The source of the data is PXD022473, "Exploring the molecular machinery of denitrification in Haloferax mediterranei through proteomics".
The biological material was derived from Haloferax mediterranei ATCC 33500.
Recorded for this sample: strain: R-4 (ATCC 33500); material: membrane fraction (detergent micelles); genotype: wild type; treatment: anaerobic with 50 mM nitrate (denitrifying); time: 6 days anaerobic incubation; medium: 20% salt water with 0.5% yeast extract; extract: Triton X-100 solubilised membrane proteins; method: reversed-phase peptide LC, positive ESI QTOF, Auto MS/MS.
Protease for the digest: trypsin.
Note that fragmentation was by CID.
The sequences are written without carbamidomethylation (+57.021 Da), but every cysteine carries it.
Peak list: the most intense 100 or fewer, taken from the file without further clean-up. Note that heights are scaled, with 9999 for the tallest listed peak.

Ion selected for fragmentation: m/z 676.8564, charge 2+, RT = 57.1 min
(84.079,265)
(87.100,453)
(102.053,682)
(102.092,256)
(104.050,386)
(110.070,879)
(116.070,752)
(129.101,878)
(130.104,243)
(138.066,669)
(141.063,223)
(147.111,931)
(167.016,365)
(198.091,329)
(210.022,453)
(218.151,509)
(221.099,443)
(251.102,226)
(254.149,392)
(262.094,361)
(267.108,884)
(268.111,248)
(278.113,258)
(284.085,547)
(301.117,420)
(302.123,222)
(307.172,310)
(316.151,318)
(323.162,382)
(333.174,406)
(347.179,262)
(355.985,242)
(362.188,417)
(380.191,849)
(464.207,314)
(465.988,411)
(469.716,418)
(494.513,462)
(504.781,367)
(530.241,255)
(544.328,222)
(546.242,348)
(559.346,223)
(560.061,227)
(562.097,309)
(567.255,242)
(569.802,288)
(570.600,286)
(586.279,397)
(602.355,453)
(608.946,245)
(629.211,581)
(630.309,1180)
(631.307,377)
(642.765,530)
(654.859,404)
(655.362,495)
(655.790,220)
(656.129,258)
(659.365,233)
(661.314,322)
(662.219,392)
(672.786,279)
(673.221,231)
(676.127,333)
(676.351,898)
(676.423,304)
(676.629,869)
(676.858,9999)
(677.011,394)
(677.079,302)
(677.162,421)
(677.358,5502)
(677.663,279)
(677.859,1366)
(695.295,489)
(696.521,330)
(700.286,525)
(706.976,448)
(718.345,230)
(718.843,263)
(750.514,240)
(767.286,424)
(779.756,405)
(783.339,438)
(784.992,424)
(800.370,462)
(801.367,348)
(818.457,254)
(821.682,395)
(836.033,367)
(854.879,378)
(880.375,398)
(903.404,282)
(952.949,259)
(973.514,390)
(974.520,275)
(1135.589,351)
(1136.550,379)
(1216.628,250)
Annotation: 147.111 is y1 +K; 218.151 is y2 +A; 333.174 is y3 +D; 559.346 is y5 +LL; 973.514 is y9; 267.108 is b2 +HE; 380.191 is b3 +L; 695.295 is b6 +ADE; 129.101 is y1-H2O; 316.151 is y3-NH3; 676.858 is precursor++; 84.079 is Imm-K-NH3; 102.053 is Imm-E; 110.070 is Imm-H; 130.104 is y1-H2O M+1; 268.111 is b2 M+1; 974.520 is y9 M+1
Plausible peptides:
1) HELADEVLLDAK	99%
Modified residues: none
Chemical formula: C59H97N15O21
Explained intensity: 33%
Organism: Haloferax mediterranei
Neutral mass: 1351.698 Da
Order not fixed by the main ion series: H1-E2, A4-E6